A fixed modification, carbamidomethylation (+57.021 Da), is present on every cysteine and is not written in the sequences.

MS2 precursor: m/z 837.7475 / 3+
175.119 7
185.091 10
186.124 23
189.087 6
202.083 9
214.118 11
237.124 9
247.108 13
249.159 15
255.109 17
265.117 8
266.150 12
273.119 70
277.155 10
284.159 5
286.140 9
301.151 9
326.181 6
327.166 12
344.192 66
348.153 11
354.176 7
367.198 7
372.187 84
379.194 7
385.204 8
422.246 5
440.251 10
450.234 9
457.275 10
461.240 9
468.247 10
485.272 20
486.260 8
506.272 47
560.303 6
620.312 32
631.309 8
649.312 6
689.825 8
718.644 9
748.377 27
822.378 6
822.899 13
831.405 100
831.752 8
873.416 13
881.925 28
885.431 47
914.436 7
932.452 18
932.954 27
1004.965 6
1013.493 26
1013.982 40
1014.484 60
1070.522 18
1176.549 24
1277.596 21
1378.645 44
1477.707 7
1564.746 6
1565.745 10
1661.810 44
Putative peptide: ASNVIYTTPSVTTYQHQNPSFR
Confidence: 99%
Not ruled out: n/a
Elemental formula: C111H167N31O36
Precursor error: +0.7 ppm
Intensity explained: 90%
Protein match: Sphingomyelin phosphodiesterase B (sgmB, Q54C16)
Residues: 465-486
Species: Dictyostelium discoideum
Neutral mass: 2510.221 Da
Stretches of unproven order: A1-N3, P19-F21
Explained peaks: y1 175.119; y4 506.272; y5 620.312; y6 748.377; y7 885.431; y8 1013.493; y9 1176.549; y10 1277.596; y11 1378.645; y11++ 689.825; y12 1477.707; y13 1564.746; y14 1661.810; y14++ 831.405; y15++ 881.925; y16++ 932.452; y17++ 1013.982; y18++ 1070.522; b3 273.119; b4 372.187; b5 485.272; y14-NH3++ 822.899; y17-H2O++ 1004.965; b3-H2O 255.109; b4-H2O 354.176; b5-NH3 468.247; b6-NH3 631.309; b16-H2O++ 873.416; a4 344.192; a5 457.275; parent-H2O+++ 831.752; internal PS 185.091; internal NV-CO 186.124; internal SN 202.083; internal NV 214.118; internal YT-CO 237.124; internal YT-H2O 247.108; internal IY-CO 249.159; internal YT 265.117; internal PSV-H2O 266.150; internal IY 277.155; internal PSV 284.159; internal TPS 286.140; internal SNV 301.151; internal TPSV 385.204; y16++ isotope 932.954; y17++ isotope 1014.484; y13 isotope 1565.745

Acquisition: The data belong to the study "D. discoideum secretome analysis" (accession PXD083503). Origin (species): Dictyostelium discoideum. The sample: material: culture supernatant (secretome); treatment: starvation; time: 6 h; medium: phosphate buffer-sorbitol with 100 µM CaCl2. Digestion: trypsin. The instrument in this experiment was Q Exactive.